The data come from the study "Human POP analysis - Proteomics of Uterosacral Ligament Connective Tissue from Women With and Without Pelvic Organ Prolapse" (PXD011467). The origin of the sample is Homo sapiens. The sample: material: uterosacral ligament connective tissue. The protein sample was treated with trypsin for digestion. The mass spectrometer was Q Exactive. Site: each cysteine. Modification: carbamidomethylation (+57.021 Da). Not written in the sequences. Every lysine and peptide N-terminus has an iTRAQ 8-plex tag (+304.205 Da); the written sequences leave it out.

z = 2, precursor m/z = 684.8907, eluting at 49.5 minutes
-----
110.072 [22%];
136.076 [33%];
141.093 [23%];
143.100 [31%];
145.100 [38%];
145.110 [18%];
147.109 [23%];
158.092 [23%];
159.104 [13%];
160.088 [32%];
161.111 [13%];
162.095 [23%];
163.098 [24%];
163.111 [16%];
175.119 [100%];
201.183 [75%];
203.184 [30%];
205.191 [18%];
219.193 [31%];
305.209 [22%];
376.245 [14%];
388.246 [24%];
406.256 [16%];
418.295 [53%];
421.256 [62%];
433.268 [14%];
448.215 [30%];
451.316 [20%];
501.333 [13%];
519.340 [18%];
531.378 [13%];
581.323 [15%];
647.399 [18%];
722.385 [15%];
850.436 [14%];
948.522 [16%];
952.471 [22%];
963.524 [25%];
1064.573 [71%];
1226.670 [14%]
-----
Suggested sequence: TIQVSDFVR (high, 99%)
Modified residues: only the fixed ones | Bonds covered: 5 of 8 | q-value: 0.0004 | Taxon: Homo sapiens | Measured neutral mass: 1367.767 Da | Order taken from the database: V4-D6, F7-V8
Peak assignments: 158.09 y1-NH3+; 175.12 y1+; 305.21 intact tag; 406.26 b1+; 421.26 y3+; 501.33 b2-H2O+; 519.34 b2+; 647.40 b3+; 722.39 y6+; 850.44 y7+; 948.52 b6+; 963.52 y8+